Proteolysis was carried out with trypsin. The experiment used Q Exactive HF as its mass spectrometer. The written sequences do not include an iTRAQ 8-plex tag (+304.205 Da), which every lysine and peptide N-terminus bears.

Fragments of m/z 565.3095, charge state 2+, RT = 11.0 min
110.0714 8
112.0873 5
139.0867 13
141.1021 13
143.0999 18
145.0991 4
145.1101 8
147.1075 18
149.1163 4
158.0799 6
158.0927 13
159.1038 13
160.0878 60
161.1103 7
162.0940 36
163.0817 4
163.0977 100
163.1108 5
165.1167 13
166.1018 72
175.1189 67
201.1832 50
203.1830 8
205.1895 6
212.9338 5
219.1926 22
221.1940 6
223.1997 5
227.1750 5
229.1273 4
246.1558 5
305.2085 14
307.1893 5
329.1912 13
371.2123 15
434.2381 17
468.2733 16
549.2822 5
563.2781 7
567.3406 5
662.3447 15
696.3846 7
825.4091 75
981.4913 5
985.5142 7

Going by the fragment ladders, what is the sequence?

In neutral form, the 2+ precursor at m/z 565.3095 has a mass of 1128.604 Da.

y series, read from the C-terminus, beginning at water plus a proton (19.018):
y1 175.1189: +156.1011 = R
y2 246.1558: +71.0369 = A
y4 434.2381: +188.0823 = a gap, perhaps S + T
y5 563.2781: +129.0400 = E
y6 662.3447: +99.0666 = V
Last y ion to whole peptide (MH+): 467.27 = Y with the terminal +304.21

b ions: N-terminus first, starting mass one proton (1.007):
b1 468.2733: +467.2660 = Y with the terminal +304.21
b2 567.3406: +99.0673 = V
b3 696.3846: +129.0440 = E

Sequence with mass gaps: YVE[188.0823 Da]AR.

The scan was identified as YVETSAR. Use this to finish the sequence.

188.0823 Da is TS, whose residues add up to 188.080.
Peptide mass: 1128.608 Da (calculated).

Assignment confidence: high, 99%
Peak labels:
- immonium R-17, 112.0873
- y(1)-17, 158.0927
- y(1), 175.1189
- y(2)-17, 229.1273
- y(2), 246.1558
- y(4), 434.2381
- b(1), 468.2733
- y(5), 563.2781
- b(2), 567.3406
- y(6), 662.3447
- b(3), 696.3846